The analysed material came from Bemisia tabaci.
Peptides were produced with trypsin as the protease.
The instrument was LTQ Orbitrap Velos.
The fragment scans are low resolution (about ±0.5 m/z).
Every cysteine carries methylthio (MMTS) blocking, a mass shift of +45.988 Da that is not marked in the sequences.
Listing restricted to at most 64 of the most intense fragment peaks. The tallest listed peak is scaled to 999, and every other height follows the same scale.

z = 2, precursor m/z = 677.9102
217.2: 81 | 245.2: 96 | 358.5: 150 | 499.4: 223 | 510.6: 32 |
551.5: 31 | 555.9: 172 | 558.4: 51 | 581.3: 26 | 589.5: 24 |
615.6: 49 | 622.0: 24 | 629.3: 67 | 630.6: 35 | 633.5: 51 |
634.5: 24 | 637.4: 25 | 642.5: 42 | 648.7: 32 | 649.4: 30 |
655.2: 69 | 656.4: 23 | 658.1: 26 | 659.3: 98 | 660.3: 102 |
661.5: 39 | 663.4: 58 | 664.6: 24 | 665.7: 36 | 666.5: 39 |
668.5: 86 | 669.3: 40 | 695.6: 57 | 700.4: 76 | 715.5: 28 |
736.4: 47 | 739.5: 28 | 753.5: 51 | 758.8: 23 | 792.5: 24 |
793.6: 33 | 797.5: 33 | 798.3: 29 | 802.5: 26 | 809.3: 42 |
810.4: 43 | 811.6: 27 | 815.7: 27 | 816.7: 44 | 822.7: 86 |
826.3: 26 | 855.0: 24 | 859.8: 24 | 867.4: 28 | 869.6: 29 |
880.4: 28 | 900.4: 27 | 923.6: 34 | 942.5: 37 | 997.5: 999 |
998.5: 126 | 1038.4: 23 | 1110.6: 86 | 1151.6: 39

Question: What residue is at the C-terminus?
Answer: Lysine, written K.

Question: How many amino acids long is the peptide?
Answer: 14 residues long.

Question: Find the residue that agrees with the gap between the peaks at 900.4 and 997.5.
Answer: Peak-to-peak difference 97.1; matches proline (P), residue mass 97.1.

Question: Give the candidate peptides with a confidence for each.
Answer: {"MLIPSLAAGAIIGK": "99%"}

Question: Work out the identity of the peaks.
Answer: 217.2 = a2; 245.2 = b2; 499.4 = y11++; 555.9 = y12++; 558.4 = y6; 629.3 = y7; 637.4 = b6-H2O; 655.2 = b6; 656.4 = b6 isotope; 668.5 = parent-H2O++; 700.4 = y8; 797.5 = b8; 900.4 = y10; 997.5 = y11; 998.5 = y11 isotope; 1038.4 = b11; 1110.6 = y12; 1151.6 = b12

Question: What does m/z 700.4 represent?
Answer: At m/z 700.4: y8, corresponding to the last 8 residues (AAGAIIGK), charge 1+.